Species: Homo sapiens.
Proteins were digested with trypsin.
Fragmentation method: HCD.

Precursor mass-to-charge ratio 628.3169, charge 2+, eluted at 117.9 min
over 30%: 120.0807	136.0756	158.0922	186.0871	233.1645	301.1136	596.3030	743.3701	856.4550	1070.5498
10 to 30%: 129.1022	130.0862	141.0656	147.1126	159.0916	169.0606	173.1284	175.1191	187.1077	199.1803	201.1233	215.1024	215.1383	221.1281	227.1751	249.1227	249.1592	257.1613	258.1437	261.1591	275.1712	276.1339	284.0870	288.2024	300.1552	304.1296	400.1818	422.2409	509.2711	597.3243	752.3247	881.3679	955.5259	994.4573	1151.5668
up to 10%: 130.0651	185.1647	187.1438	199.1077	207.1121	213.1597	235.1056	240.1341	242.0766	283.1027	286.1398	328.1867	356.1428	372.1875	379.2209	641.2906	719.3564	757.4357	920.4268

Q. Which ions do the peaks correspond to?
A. 147.1126 (y1); 275.1712 (y2); 422.2409 (y3); 509.2711 (y4); 596.3030 (y5); 743.3701 (y6); 372.1875 (y6(2+)); 856.4550 (y7); 955.5259 (y8); 1070.5498 (y9); 186.0871 (b2); 301.1136 (b3); 400.1818 (b4); 129.1022 (y1-H2O); 130.0862 (y1-NH3); 257.1613 (y2-H2O); 258.1437 (y2-NH3); 169.0606 (b2-NH3); 283.1027 (b3-H2O); 284.0870 (b3-NH3); 158.0922 (a2); 185.1647 (internal VL-CO); 187.1077 (internal DV-CO); 207.1121 (internal FS-CO); 213.1597 (internal VL); 215.1024 (internal DV); 233.1645 (internal LF-CO); 235.1056 (internal FS); 261.1591 (internal LF); 276.1339 (internal FQ); 286.1398 (internal ADV); 328.1867 (internal DVL); 120.0807 (F immonium)

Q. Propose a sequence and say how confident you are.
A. NADVLFSSFQK (0.99)

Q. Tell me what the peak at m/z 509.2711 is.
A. For m/z 509.2711, the assignment is y4: the last 4 residues (SFQK), charge 1+.